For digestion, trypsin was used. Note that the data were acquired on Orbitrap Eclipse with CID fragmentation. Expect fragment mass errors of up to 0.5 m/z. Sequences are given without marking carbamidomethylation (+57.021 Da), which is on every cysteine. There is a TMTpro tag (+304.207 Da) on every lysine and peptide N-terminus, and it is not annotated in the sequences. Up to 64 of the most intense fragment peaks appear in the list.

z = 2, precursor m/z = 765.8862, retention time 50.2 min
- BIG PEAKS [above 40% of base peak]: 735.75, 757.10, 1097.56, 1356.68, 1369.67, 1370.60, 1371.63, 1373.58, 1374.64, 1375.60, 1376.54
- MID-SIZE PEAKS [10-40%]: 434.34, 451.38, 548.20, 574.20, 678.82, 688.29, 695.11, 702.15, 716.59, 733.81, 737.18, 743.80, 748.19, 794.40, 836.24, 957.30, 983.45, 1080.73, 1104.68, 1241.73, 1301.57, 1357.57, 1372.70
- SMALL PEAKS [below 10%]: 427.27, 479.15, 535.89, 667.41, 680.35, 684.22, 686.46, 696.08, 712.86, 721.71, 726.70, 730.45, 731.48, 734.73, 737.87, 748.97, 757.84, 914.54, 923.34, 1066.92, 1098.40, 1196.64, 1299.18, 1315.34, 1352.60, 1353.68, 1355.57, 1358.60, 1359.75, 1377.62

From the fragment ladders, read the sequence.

For the precursor at m/z 765.8862 in charge state 2+, the neutral mass is 1529.758 Da.

Series: y; read from: C-terminus; start: water plus a proton (19.018):
y ion 427.27: +408.25 = a gap, not read here
y ion 574.20: +146.93 = F
y ion 737.18: +162.98 = Y
y ion 836.24: +99.06 = V
y ion 983.45: +147.21 = F
y ion 1097.56: +114.11 = N
Interval from the last y ion to the full peptide (MH+): 433.21 = E with the terminal +304.21

Take a proton (1.007) as the start and read the b series from the N-terminus:
b1 434.34: +433.33 = E with the terminal +304.21
b2 548.20: +113.86 = N
b4 794.40: +246.20 = perhaps D + M, or F + V, or M(+15.99) + V (order unknown)
b5 957.30: +162.90 = Y
b6 1104.68: +147.38 = F
b7 1241.73: +137.05 = H
b8 1356.68: +114.95 = D
From: last b ion; to: whole peptide (MH+ - H2O); difference: 156.07 = R

The spectrum matches ENFVYFHDR, whose calculated mass is 1529.759 Da.

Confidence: 99%
Assignments:
1356.68 b8
757.10 prec-H2O²⁺
1097.56 y8
1357.57 b8 isotope
1104.68 b6
957.30 b5
836.24 y6
434.34 b1
794.40 b4
1241.73 b7
678.82 b8²⁺
737.18 y5
983.45 y7
574.20 y4
548.20 b2
1098.40 y8 isotope
667.41 a3
427.27 y3